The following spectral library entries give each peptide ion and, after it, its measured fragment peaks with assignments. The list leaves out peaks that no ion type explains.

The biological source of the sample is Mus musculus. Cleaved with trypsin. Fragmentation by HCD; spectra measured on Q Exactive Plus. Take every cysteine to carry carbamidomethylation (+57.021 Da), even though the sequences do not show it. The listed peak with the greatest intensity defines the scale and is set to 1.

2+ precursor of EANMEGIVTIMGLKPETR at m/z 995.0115
175.12	0.12 = y_1
276.17	0.25 = y_2
297.12	0.21 = b_3-H2O
315.13	0.39 = b_3
502.26	0.67 = y_4
614.22	0.11 = b_6-H2O
630.35	0.21 = y_5
632.24	0.10 = b_6
727.31	0.10 = b_7-H2O
728.28	0.15 = b_7-NH3
745.32	0.14 = b_7
800.46	0.39 = y_7
827.36	0.10 = b_8-NH3
927.42	0.10 = b_9-H2O
931.50	0.60 = y_8
986.00	0.12 = precursor-H2O 2+
1044.58	0.31 = y_9
1145.63	0.98 = y_10
1244.70	1.00 = y_11
1357.77	0.12 = y_12
1414.80	0.73 = y_13
1543.85	0.30 = y_14
Conf.: 0.99

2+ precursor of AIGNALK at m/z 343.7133
84.08	0.17 = immonium K-NH3
86.10	1.00 = immonium L/I
129.10	0.17 = y_1-H2O
130.09	0.11 = y_1-NH3
147.11	0.19 = y_1
157.13	0.62 = a_2
172.07	0.07 = int GN
185.13	0.08 = b_2
243.11	0.28 = int GNA
260.20	0.08 = y_2
328.20	0.04 = a_4
331.23	0.05 = y_3
356.19	0.05 = b_4
502.30	0.39 = y_5
615.38	0.04 = y_6
Conf.: 0.98